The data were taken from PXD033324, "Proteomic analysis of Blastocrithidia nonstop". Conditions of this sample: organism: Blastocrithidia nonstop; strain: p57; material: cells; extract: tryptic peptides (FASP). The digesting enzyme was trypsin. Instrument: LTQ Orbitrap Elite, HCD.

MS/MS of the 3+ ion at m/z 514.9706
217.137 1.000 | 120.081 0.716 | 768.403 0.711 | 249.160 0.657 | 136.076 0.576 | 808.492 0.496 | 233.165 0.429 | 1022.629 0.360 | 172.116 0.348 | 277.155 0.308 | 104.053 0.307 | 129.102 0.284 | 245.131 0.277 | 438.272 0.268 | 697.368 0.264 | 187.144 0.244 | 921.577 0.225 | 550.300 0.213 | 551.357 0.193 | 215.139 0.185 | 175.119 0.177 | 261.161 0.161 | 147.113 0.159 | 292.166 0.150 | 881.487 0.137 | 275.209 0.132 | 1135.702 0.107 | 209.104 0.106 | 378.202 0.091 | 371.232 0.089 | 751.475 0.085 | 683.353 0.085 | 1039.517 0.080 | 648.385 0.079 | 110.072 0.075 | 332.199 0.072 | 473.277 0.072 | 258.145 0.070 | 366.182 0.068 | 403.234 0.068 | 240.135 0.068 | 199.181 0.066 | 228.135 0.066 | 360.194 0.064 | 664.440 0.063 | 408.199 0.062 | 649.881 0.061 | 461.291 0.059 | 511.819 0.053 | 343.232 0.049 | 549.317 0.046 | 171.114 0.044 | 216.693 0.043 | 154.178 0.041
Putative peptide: MLYLTLGSLIYKK
How sure: 99%
Modifications: none | Chemical formula: C74H123N15O18S | Precursor error: +0.5 ppm | Bonds covered: 11 of 12 | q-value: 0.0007 | Neutral mass: 1541.890 Da
Explained peaks:
| m/z | ion |
|---|---|
| 104.053 | immonium M |
| 129.102 | y1-H2O+ |
| 136.076 | immonium Y |
| 147.113 | y1+ |
| 171.114 | LG internal |
| 187.144 | LT-CO internal |
| 215.139 | LT internal |
| 217.137 | a2+ |
| 240.135 | LGS-H2O internal |
| 245.131 | b2+ |
| 249.160 | LY-CO internal |
| 258.145 | LGS internal |
| 275.209 | y2+ |
| 277.155 | LY internal |
| 292.166 | YK internal |
| 360.194 | YLT-H2O internal |
| 371.232 | LGSL internal |
| 378.202 | YLT internal |
| 408.199 | b3+ |
| 438.272 | y3+ |
| 461.291 | y8++ |
| 511.819 | y9++ |
| 551.357 | y4+ |
| 649.881 | y11++ |
| 664.440 | y5+ |
| 751.475 | y6+ |
| 808.492 | y7+ |
| 921.577 | y8+ |
| 1022.629 | y9+ |
| 1135.702 | y10+ |